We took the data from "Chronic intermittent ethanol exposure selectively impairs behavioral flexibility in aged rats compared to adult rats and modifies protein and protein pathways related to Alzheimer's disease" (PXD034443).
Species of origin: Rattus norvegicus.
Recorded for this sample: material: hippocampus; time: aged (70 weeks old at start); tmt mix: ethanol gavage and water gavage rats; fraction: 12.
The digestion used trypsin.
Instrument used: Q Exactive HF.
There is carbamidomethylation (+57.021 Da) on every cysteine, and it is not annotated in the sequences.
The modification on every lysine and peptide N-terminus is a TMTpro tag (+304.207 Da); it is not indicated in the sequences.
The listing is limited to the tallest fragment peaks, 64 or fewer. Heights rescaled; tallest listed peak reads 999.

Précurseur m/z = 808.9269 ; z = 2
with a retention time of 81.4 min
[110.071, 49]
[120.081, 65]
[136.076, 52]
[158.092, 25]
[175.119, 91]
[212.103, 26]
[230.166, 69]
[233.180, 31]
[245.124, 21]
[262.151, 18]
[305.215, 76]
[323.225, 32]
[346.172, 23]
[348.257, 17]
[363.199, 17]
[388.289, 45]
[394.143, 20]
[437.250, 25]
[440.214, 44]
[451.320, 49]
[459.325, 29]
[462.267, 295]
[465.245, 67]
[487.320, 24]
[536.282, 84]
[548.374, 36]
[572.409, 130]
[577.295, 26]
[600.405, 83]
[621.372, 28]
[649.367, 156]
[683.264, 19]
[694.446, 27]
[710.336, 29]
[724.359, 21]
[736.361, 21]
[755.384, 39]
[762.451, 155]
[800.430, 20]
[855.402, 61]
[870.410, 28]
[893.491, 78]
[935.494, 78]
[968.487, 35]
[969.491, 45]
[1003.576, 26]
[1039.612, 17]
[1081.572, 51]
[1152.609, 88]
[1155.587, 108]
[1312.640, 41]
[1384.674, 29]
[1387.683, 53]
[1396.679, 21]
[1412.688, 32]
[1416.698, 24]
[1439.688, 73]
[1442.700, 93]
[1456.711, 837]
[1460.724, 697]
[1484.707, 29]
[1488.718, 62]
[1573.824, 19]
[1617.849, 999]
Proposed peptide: CAIIMFDVTSR (0.99)
Calculated mass: 1615.8387 Da
Explained intensity: 29%
Cleavages seen: 10 of 10
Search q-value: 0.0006
Observed mass: 1615.839 Da
Cleavage: one end was not made by the enzyme
Identified fragments: {"175.12": "y1", "262.15": "y2", "363.20": "y3", "462.27": "y4", "577.30": "y5", "724.36": "y6", "855.40": "y7", "968.49": "y8", "1081.57": "y9", "1152.61": "y10", "465.25": "b1", "536.28": "b2", "649.37": "b3", "762.45": "b4", "893.49": "b5", "1155.59": "b7", "158.09": "y1-NH3", "245.12": "y2-NH3", "346.17": "y3-NH3", "437.25": "a1", "621.37": "a3", "394.14": "int(MFD)", "120.08": "imm(F)", "305.22": "intact tag"}